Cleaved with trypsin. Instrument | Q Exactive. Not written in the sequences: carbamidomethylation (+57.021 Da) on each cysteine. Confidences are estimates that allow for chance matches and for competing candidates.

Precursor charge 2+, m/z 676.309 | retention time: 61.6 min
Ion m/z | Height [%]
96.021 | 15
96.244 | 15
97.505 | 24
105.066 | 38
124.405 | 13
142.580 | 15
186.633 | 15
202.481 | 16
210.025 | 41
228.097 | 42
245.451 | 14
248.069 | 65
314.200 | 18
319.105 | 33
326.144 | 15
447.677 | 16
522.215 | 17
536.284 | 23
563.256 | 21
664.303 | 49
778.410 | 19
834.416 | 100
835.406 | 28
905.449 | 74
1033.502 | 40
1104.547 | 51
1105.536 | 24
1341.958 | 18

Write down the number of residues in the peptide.
Its length is 12 residues.

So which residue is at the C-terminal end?
Arginine, R.

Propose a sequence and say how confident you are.
SCAQAGLTEMQR 0.99

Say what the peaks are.
b2+ at 248.069; b3+ at 319.105; y4+ at 563.256; y5+ at 664.303; y7+ at 834.416; y8+ at 905.449; y9+ at 1033.502; y10+ at 1104.547